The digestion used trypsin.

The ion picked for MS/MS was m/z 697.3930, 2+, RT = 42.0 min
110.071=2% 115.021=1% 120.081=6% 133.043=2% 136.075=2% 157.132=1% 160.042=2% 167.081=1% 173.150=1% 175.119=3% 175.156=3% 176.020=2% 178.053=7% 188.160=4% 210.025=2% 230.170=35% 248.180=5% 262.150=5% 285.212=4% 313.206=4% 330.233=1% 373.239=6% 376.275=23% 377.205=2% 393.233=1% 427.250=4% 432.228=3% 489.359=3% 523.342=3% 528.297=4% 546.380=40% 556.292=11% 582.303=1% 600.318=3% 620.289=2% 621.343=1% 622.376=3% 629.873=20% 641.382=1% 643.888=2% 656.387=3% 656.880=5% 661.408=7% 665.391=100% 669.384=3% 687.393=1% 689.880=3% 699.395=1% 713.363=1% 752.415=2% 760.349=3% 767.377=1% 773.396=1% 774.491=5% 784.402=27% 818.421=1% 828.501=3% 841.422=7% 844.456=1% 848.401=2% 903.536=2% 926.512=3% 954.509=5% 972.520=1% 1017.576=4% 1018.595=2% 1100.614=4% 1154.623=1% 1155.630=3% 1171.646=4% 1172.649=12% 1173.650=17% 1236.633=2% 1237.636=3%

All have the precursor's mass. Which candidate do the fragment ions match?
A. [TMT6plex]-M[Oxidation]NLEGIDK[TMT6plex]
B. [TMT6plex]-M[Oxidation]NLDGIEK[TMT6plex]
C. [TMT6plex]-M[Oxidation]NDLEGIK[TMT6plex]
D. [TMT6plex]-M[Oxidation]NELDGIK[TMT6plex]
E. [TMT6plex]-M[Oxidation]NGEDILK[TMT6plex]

Option D. The number of matched b and y ions is 5 for A, 4 for B, 7 for C, 10 for D and 5 for E.

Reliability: near certain, 99%
Fragment ions: 376.28 = y1, 489.36 = y2, 546.38 = y3, 661.41 = y4, 774.49 = y5, 903.54 = y6, 1017.58 = y7, 377.21 = b1, 620.29 = b3, 848.40 = b5, 427.25 = b2-CH4SO, 556.29 = b3-CH4SO, 784.40 = b5-CH4SO, 841.42 = b6-CH4SO, 954.51 = b7-CH4SO, 665.39 = precursor-CH4SO++, 230.17 = intact tag